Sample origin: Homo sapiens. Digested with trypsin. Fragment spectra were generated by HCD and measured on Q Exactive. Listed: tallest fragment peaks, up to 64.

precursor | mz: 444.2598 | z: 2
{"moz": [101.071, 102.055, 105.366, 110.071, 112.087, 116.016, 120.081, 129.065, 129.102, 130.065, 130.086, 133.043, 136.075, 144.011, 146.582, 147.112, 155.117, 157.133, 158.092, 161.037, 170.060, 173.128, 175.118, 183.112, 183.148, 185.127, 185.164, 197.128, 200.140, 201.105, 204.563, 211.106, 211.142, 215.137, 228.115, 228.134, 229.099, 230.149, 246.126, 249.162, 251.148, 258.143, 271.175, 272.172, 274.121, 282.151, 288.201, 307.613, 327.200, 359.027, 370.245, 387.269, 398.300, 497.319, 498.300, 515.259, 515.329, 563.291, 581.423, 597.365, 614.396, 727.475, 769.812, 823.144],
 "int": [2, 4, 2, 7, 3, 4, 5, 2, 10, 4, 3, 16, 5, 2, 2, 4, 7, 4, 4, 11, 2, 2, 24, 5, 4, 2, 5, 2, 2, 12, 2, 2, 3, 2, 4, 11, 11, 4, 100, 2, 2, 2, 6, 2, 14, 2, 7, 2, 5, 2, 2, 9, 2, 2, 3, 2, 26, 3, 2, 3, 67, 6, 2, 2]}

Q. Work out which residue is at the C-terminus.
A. R = arginine.

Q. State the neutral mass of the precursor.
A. The neutral mass is 886.505 Da, from (m/z − 1.00728) × 2.

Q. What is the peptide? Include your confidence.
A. C(cam)IVQVIR
Estimated probability: 99%

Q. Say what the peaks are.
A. 175.118 y1 +R, 288.201 y2 +I, 387.269 y3 +V, 515.329 y4 +Q, 614.396 y5 +V, 727.475 y6 +I, 274.121 b2 +C(cam)I, 158.092 y1-NH3, 271.175 y2-NH3, 370.245 y3-NH3, 497.319 y4-H2O, 498.300 y4-NH3, 597.365 y5-NH3, 133.043 a1, 246.126 a2, 200.140 int VQ-CO, 228.134 int VQ, 327.200 int VQV, 101.071 immonium Q, 112.087 immonium R-NH3

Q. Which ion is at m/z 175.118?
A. The ion observed at m/z 175.118 is y1. It represents the last residue (R), charge 1+.

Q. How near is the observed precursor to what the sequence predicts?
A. m/z calculated: 444.2602. Resulting error: -0.9 ppm.

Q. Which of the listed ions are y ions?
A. y1, y2, y3, y4, y5 and y6.

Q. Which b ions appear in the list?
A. b2.